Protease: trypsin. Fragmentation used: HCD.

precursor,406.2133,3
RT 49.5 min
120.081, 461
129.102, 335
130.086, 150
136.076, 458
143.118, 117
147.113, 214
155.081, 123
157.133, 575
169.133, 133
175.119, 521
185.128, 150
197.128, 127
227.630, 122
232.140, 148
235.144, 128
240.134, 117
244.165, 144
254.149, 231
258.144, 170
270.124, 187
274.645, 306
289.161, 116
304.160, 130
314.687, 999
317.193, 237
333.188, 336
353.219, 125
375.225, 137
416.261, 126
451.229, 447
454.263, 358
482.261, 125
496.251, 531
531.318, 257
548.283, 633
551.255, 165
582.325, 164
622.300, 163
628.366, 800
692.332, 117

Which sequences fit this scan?
KEPVAGSPFER, probability 99%

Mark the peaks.
548.283 y4+; 175.119 y1+; 120.081 immonium F; 451.229 y3+; 454.263 b4+; 274.645 y4++; 254.149 b5-H2O++; 258.144 b2+; 582.325 b6+; 304.160 y2+; 692.332 y6+; 240.134 b2-H2O+

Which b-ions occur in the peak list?
b2, b4 and b6.